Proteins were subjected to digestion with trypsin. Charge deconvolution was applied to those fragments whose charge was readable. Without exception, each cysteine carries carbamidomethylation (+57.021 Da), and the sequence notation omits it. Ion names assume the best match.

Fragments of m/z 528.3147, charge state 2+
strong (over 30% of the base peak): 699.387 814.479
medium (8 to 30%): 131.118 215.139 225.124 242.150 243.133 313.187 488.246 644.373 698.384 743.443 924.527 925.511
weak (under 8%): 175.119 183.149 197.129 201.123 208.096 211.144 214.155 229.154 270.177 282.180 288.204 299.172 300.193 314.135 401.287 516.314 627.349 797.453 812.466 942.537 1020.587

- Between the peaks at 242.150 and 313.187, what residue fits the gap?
  Taking the difference yields 71.037, in agreement with alanine (A), residue mass 71.037.

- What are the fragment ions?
  175.119: y1 +R, 288.204: y2 +L, 401.287: y3 +I, 516.314: y4 +D, 644.373: y5 +Q, 743.443: y6 +V, 814.479: y7 +A, 942.537: y8 +Q, 242.150: b2 +LQ, 313.187: b3 +A, 627.349: y5-NH3, 797.453: y7-NH3, 924.527: y8-H2O, 925.511: y8-NH3, 225.124: b2-NH3, 214.155: a2, 299.172: int. QAV

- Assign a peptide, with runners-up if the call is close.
  LQAVQDILR (99%)

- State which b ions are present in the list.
  b2 and b3.